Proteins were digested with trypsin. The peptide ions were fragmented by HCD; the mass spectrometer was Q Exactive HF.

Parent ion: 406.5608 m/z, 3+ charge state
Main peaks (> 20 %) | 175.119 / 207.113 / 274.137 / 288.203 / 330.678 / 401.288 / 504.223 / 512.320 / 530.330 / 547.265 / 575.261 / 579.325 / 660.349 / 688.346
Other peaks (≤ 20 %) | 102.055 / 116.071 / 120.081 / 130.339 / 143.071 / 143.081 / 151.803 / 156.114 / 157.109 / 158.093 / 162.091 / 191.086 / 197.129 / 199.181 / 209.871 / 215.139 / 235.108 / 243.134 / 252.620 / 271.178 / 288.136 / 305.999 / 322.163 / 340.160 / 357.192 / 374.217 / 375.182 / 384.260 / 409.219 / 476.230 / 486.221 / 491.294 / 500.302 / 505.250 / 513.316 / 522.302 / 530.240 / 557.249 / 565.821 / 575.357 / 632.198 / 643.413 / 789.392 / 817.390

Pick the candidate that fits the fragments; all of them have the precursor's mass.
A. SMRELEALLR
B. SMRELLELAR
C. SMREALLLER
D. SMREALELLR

The peptide is SMREALELLR (D). A count of matched b and y ions gives 9 for A, 6 for B, 11 for C and 14 for D.

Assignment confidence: 99%
Ion assignments: E immonium 102.055; y1-H2O 157.109; y1-NH3 158.093; y1 175.119; a2 191.086; int(LE-CO) 215.139; int(LE) 243.134; b4++ 252.620; y2-NH3 271.178; b5++ 288.136; y2 288.203; b3 375.182; y3-NH3 384.260; y3 401.288; a4 476.230; y8-H2O++ 491.294; y8++ 500.302; b4 504.223; y4-H2O 512.320; y4 530.330; a5 547.265; b5-H2O 557.249; y9++ 565.821; b5 575.261; y5 643.413; a6 660.349; b6 688.346; a7 789.392; b7 817.390